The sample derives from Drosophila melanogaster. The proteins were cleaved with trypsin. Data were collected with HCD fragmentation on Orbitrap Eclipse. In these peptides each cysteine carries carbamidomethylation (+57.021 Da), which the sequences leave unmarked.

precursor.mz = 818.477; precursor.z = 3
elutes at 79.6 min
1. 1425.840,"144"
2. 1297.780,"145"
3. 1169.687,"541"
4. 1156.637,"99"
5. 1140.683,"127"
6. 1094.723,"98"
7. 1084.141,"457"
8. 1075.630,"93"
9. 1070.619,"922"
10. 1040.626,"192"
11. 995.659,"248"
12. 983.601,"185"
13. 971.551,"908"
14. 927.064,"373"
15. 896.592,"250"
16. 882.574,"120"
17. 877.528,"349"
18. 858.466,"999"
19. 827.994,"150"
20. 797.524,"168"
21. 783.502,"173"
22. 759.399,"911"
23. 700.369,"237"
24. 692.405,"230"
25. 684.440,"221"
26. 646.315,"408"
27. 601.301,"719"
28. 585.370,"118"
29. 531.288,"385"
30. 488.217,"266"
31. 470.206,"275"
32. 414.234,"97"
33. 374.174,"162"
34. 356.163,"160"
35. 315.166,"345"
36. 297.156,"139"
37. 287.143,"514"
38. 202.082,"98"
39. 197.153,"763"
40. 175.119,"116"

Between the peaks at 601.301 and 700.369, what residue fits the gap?
Subtraction gives 99.068, which matches the residue mass of valine (V) (99.068).

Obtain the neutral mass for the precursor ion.
First m/z − 1.00728, then × 3: 2452.409 Da.

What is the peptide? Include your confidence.
(ac)-MLSNLVVTKQKVVLVIDELNR (confidence 99%)

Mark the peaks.
mz,ion
175.119,y(1) +R
531.288,y(4) +ELN
646.315,y(5) +D
759.399,y(6) +I
858.466,y(7) +V
971.551,y(8) +L
1070.619,y(9) +V
1169.687,y(10) +V
1297.780,y(11) +K
1425.840,y(12) +Q
827.994,y(14)++ +TK
877.528,y(15)++ +V
927.064,y(16)++ +V
983.601,y(17)++ +L
1040.626,y(18)++ +N
1084.141,y(19)++ +S
1140.683,y(20)++ +L
287.143,b(2) +(ac)-ML
374.174,b(3) +S
488.217,b(4) +N
601.301,b(5) +L
700.369,b(6) +V
1156.637,b(10)
692.405,b(12)++ +KV
1075.630,y(19)-NH3++
356.163,b(3)-H2O
470.206,b(4)-H2O
202.082,internal-SN
297.156,internal-LSN-H2O
315.166,internal-LSN
414.234,internal-SNLV

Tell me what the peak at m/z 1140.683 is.
The identity of the m/z 1140.683 peak is y(20)++: the last 20 residues (LSNLVVTKQKVVLVIDELNR), charge 2+.

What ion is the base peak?
The peak at m/z 858.466 belongs to y(7), i.e. the last 7 residues (VIDELNR), charge 1+.